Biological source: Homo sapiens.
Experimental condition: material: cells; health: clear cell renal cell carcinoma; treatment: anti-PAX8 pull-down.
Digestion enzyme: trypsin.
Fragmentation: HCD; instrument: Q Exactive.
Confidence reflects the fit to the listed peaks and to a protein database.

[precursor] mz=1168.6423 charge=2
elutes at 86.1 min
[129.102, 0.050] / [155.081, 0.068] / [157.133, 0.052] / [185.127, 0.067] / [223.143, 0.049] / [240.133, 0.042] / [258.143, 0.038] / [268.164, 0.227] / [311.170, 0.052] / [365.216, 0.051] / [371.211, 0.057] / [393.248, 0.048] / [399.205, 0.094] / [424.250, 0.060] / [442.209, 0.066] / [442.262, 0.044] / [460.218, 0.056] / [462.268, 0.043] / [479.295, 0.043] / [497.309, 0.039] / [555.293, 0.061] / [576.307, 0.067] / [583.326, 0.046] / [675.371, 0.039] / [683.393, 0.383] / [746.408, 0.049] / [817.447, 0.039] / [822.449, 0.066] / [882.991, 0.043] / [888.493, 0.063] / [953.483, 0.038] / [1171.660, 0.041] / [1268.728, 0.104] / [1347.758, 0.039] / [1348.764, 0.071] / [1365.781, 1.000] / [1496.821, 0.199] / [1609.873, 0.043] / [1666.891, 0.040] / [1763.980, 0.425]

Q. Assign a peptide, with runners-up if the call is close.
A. ALLGSMPGLMPPGLLAAAVSGLGSR, 0.99

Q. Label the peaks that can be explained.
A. PG internal at 155.081 | a_2 at 157.133 | b_2 at 185.127 | LGS-H2O internal at 240.133 | LGS internal at 258.143 | PGL internal at 268.164 | PPGL internal at 365.216 | MPGL internal at 399.205 | b_5-H2O at 424.250 | b_5 at 442.262 | b_6-H2O at 555.293 | y_6 at 576.307 | y_7 at 675.371 | y_15++ at 683.393 | y_8 at 746.408 | y_9 at 817.447 | b_9-H2O at 822.449 | y_10 at 888.493 | b_10-H2O at 953.483 | y_13 at 1171.660 | y_14 at 1268.728 | y_15-H2O at 1347.758 | y_15-NH3 at 1348.764 | y_15 at 1365.781 | y_16 at 1496.821 | y_19 at 1763.980

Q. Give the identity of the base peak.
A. That's y_15 at m/z 1365.781, in other words the last 15 residues (PPGLLAAAVSGLGSR), charge 1+.

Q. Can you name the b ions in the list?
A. b2 and b5.